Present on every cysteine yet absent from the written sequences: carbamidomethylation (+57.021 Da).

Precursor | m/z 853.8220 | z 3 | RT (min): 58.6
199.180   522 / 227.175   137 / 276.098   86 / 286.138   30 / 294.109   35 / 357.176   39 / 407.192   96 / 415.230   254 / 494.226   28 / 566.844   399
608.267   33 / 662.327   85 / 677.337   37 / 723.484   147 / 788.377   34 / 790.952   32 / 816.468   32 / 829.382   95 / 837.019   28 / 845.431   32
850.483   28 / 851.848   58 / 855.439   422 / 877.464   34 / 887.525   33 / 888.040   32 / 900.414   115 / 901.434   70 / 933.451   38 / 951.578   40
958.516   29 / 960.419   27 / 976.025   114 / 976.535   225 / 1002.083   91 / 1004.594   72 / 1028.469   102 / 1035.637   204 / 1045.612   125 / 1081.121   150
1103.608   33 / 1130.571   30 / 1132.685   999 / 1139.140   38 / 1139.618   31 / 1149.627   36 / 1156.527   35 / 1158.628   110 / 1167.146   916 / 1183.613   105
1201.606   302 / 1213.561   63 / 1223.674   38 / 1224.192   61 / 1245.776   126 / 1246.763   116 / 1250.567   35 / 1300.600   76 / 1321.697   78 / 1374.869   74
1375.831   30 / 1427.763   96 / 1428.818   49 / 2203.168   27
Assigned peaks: 723.48 [y6], 1035.64 [y9 +PSQ], 1132.69 [y10 +P], 566.84 [y10^2], 1245.78 [y11 +L], 837.02 [y15^2], 887.53 [y16^2 +T], 951.58 [y17^2 +Q], 1002.08 [y18^2 +T], 1045.61 [y19^2 +S], 1081.12 [y20^2 +A], 1167.15 [y22^2 +GD], 1223.67 [y23^2 +I], 227.18 [b2 +II], 1427.76 [b14], 1158.63 [y22-NH3^2], 958.52 [b19-H2O^2], 199.18 [a2], 286.14 [int. IGD], 357.18 [int. IGDA]
Proposed sequence: IIGDASTQTDALKLPPSQPPRLLK, probability 99%
PTMs: none | Formula: C114H195N31O35 | Protein match: Zinc finger MYM-type protein 4 (ZMYM4, Q5VZL5) | Residues: 919-942 | Measured neutral mass: 2558.444 Da | Order taken from the database: G3-D4, D10-K13, P16-Q18, P19-K24

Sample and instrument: Taxon: Homo sapiens. Proteins were cut into peptides with trypsin. For these spectra the fragmentation method was HCD.